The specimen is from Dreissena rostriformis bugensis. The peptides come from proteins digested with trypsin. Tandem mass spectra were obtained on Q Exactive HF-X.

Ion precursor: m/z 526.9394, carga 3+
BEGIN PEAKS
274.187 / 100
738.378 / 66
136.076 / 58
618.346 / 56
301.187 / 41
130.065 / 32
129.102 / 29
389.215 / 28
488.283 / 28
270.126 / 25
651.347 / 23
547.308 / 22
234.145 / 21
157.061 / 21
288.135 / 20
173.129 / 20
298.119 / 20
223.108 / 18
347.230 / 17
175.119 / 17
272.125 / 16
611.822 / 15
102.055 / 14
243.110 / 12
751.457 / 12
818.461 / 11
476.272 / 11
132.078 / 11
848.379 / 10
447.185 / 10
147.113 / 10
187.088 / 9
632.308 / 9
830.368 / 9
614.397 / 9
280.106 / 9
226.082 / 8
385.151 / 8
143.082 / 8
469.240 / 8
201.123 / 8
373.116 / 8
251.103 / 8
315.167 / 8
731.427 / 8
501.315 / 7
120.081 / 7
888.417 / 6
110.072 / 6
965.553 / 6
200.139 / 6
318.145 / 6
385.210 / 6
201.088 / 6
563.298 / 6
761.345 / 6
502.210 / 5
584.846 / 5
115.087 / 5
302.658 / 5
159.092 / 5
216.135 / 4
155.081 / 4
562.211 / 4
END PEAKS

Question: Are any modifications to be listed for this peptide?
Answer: None to report.

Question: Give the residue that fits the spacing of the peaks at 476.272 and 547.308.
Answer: Subtraction gives 71.036, which matches the residue mass of alanine (A) (71.037).

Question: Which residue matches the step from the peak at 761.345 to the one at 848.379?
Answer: The match is serine (S): gap 87.034, residue mass 87.032.

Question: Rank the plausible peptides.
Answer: AKDPGYESIAAELSK 99%

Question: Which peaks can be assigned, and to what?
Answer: 102.06 immonium E, 129.10 y1-H2O, 136.08 immonium Y, 147.11 y1, 200.14 b2, 216.14 y2-H2O, 234.15 y2, 272.13 int. AAE, 315.17 b3, 318.15 int. PGY, 347.23 y3, 385.21 int. IAAE, 447.19 int. PGYE, 469.24 b5, 476.27 y4, 547.31 y5, 618.35 y6, 632.31 b6, 731.43 y7, 761.35 b7, 818.46 y8, 830.37 b8-H2O, 848.38 b8

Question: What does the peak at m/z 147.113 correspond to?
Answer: At m/z 147.113: y1, corresponding to the last residue (K), charge 1+.

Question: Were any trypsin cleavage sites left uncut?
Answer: 1: after K2.